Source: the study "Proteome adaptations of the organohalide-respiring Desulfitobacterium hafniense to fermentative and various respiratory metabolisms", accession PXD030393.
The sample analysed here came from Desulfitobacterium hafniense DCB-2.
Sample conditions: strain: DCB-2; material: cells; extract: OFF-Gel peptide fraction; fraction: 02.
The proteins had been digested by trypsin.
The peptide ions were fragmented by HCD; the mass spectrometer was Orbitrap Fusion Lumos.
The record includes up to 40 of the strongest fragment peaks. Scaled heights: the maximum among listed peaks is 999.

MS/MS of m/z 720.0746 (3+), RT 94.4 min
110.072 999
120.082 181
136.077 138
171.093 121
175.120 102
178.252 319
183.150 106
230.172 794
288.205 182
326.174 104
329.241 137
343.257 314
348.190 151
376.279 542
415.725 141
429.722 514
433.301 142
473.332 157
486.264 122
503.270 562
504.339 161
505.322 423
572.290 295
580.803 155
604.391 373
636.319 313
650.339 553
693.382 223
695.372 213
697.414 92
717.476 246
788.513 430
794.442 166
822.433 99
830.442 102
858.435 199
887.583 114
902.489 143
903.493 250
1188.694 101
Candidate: [+229.1629]-SADFAHLGDQVALVEK[+229.1629]
Chance of being right: 0.99
Mods: a TMT 6/10/11-plex tag on the N-terminus and a TMT 6/10/11-plex tag on K16
Chemical formula: C91[13C]8H158N22[15N]2O29
Theoretical neutral mass: 2157.1836 Da
Precursor mass error: +8.5 ppm
Explained intensity: 65%
Cleavages seen: 11 of 15
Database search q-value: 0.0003
Protein match: Ribulose-phosphate 3-epimerase (rpe, B8FS70)
Protein positions: 10-25
Peptide ends: one end was not made by the enzyme
Stretches of unproven order: S1-D3, A5-H6, G8-D9
Labelled peaks: y1 376.28 | y2 505.32 | y3 604.39 | y4 717.48 | y5 788.51 | y6 887.58 | b3 503.27 | b4 650.34 | b6 858.44 | b6++ 429.72 | b7++ 486.26 | b9++ 572.29 | b10++ 636.32 | a6 830.44 | imm H 110.07 | imm F 120.08 | cleaved tag 230.17